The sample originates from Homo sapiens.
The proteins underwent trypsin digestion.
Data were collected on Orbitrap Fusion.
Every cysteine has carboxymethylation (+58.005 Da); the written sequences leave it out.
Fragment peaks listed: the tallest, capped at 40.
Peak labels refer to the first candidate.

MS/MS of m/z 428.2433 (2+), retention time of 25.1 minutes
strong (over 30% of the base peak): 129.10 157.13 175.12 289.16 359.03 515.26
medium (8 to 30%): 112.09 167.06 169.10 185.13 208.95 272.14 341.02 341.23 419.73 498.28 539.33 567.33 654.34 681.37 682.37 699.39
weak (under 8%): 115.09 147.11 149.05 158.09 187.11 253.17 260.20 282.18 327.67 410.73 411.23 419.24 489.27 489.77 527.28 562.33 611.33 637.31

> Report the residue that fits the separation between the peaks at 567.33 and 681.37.
They sit 114.04 apart, and that matches asparagine (N) (residue mass 114.04).

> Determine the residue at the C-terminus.
R = arginine.

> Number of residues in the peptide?
7 residues long.

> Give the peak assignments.
* 175.12 = y1 +R
* 289.16 = y2 +N
* 515.26 = y4 +PE
* 185.13 = b2 +AI
* 341.23 = b3 +R
* 567.33 = b5 +PE
* 681.37 = b6 +N
* 158.09 = y1-NH3
* 272.14 = y2-NH3
* 654.34 = y5-NH3
* 327.67 = y5-NH3 2+
* 157.13 = a2
* 539.33 = a5
* 419.24 = p-H2O 2+
* 419.73 = p-NH3 2+
* 112.09 = R-NH3 immonium

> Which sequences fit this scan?
AIRPENR
ID confidence: probable
Alternatives: none